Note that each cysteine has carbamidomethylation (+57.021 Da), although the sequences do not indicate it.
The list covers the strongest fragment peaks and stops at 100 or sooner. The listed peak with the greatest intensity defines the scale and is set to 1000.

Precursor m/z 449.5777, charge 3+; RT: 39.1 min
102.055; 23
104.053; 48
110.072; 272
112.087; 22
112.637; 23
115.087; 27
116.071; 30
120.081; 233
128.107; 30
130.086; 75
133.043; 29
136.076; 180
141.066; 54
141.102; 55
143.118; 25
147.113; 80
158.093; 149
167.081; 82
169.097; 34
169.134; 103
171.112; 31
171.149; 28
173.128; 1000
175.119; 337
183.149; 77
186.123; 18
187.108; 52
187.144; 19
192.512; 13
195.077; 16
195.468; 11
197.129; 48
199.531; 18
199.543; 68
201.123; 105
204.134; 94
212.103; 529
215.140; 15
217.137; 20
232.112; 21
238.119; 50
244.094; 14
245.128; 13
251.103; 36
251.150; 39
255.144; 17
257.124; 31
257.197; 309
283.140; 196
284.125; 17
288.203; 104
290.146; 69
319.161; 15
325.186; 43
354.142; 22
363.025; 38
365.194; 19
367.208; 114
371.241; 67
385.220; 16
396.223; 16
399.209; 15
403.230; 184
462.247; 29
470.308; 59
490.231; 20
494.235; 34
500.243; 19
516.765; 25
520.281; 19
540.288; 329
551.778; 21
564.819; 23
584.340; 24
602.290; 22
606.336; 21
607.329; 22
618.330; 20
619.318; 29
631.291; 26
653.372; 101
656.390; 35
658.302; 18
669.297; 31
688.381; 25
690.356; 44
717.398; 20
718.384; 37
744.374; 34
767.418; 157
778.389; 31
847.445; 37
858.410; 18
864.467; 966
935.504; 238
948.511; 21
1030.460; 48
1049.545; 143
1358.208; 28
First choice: SLPNAPNIHIDR
Confidence: very strong, 99%
Competing matches: nothing close
Mods: none; Elemental formula: C58H95N19O18; Intensity explained: 62%; Backbone bonds with an ion: 10 of 11; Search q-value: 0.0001; Residues the ladder does not order: S1-L2
Annotated peaks:
173.128  a2
864.467  y7
212.103  internal-PN
175.119  y1
540.288  y4
110.072  imm. H
935.504  y8
283.140  internal-PNA
403.230  y3
767.418  y6
158.093  y1-NH3
1049.545  y9
201.123  b2
653.372  y5
290.146  y2
141.102  internal-AP-CO
690.356  internal-PNIHID
325.186  internal-LPN
251.150  internal-IH
847.445  y7-NH3
494.235  internal-PNAPN
169.097  internal-AP
462.247  internal-PNIH
516.765  y9-NH3++
112.087  imm. R-NH3
365.194  internal-NIH
385.220  y3-H2O
396.223  internal-LPNA

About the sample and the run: The biological source of the sample is Schistosoma mansoni. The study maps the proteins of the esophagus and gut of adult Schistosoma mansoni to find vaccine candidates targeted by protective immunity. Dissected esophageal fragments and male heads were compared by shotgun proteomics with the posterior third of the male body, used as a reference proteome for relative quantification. Recorded for this sample: material: esophageal fragment; time: adult, 45 days after mouse infection. Proteins were proteolysed with trypsin.